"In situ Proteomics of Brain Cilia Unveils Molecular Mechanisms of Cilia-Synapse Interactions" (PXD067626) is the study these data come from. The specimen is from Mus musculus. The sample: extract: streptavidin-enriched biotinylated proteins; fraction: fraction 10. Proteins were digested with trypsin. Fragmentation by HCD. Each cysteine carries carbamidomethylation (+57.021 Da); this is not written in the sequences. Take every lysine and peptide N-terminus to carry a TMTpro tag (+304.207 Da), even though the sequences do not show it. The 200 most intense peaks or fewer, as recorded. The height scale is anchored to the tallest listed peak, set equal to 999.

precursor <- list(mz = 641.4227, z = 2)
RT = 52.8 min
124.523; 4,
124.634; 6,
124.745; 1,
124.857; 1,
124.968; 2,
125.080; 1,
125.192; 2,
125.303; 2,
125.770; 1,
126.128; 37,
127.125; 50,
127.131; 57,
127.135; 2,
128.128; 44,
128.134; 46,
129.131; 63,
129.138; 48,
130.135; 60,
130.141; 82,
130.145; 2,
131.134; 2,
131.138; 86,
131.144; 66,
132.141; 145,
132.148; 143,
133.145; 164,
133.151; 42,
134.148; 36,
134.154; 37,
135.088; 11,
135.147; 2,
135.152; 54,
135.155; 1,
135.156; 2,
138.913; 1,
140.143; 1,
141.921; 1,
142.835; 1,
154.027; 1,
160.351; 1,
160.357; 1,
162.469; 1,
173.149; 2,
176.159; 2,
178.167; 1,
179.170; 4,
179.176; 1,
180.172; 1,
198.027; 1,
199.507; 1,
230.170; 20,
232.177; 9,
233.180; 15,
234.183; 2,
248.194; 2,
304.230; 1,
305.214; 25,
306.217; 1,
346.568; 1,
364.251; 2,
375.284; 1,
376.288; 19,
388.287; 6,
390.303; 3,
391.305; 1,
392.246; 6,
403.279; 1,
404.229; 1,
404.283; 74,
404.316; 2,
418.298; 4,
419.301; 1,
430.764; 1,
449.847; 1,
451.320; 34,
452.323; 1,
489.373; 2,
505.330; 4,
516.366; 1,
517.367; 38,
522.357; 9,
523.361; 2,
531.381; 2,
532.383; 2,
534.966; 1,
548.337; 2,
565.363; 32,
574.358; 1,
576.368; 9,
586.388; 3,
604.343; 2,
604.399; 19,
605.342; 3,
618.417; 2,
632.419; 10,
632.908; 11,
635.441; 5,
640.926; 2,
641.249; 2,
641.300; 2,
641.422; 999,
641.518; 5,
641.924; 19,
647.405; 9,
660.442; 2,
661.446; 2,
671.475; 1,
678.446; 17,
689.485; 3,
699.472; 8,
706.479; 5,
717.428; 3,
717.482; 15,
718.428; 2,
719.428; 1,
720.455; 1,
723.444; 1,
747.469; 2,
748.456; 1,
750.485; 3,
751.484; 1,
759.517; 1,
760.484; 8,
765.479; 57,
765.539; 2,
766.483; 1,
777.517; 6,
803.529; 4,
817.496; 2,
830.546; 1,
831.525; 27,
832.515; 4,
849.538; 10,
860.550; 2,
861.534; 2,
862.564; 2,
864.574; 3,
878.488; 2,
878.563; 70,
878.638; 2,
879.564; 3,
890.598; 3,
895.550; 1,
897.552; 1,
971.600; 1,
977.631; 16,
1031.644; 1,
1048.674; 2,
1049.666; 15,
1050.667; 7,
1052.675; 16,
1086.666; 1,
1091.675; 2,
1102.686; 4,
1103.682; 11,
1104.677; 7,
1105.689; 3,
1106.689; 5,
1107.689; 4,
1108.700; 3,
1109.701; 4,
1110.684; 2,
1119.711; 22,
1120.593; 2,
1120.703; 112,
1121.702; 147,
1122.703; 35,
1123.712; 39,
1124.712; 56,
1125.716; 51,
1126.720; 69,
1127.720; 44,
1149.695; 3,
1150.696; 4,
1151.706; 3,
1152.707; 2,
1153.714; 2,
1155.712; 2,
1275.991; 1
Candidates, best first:
1. SLAALAK | probable
Modified residues: only the fixed ones
Formula: C46[13C]14H106N10[15N]4O15
Calculated mass: 1280.8313 Da
Share of listed intensity explained: 66%
Backbone bonds with an ion: 6 of 6
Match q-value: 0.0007
Source protein: Large ribosomal subunit protein bL20m (Mrpl20, Q9CQL4)
Species: Mus musculus
Observed mass: 1280.831 Da
Matched peaks: 641.422 [parent++]; 133.145 [reporter]; 132.141 [reporter]; 132.148 [reporter]; 131.138 [reporter]; 130.141 [reporter]; 131.144 [reporter]; 129.131 [reporter]; 130.135 [reporter]; 127.131 [reporter]; 135.152 [reporter]; 127.125 [reporter]; 129.138 [reporter]; 128.134 [reporter]; 128.128 [reporter]; 133.151 [reporter]; 134.154 [reporter]; 126.128 [reporter]; 134.148 [reporter]; 451.320 [y1]; 831.525 [b6]; 305.214 [tag ion]; 641.924 [parent++ M+1]; 632.908 [parent-NH3++]; 632.419 [parent-H2O++]; 522.357 [y2]; 647.405 [b4]; 576.368 [b3]; 760.484 [b5]; 392.246 [b1]; 777.517 [y5]; 706.479 [y4]; 635.441 [y3]; 505.330 [b2]; 803.529 [a6]; 890.598 [y6]; 131.134 [reporter]; 130.145 [reporter]; 127.135 [reporter]; 135.147 [reporter]; 523.361 [y2 M+1]; 135.156 [reporter]; 364.251 [a1]; 618.417 [y3-NH3]; 452.323 [y1 M+1]; 306.217 [tag ion M+1]; 135.155 [reporter]